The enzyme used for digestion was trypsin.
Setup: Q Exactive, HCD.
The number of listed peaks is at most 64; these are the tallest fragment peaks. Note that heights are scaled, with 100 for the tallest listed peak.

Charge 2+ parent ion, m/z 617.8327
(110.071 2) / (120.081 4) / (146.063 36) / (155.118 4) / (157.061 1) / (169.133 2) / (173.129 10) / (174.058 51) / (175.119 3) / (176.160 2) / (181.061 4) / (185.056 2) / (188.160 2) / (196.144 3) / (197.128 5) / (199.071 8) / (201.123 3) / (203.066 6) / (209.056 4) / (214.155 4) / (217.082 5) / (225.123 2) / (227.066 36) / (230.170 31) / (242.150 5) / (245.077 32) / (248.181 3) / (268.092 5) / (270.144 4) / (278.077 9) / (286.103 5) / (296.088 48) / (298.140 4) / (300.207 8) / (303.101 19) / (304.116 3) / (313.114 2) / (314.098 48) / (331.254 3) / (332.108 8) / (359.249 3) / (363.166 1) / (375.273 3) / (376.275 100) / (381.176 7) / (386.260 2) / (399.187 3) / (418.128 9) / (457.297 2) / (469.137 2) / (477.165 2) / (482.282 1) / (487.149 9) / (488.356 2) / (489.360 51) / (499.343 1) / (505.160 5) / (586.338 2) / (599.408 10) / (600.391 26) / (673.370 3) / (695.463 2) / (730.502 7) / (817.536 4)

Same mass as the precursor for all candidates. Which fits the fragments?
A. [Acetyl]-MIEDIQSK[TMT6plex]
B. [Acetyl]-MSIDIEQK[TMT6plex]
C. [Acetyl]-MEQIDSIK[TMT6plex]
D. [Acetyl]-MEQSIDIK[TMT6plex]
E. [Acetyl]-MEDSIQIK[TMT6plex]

E. Matched b and y ions per candidate: 2 for A, 2 for B, 4 for C, 4 for D and 8 for E.

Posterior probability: 0.99
Identified fragments: 376.275 y1, 489.360 y2, 730.502 y4, 817.536 y5, 174.058 b1, 303.101 b2, 418.128 b3, 505.160 b4, 359.249 y1-NH3, 599.408 y3-H2O, 600.391 y3-NH3, 487.149 b4-H2O, 146.063 a1, 477.165 a4, 173.129 internal SI-CO, 185.056 internal DS-H2O, 201.123 internal SI, 203.066 internal DS, 214.155 internal IQ-CO, 217.082 internal ED-CO, 227.066 internal ED-H2O, 242.150 internal IQ, 245.077 internal ED, 314.098 internal EDS-H2O, 332.108 internal EDS, 230.170 cleaved tag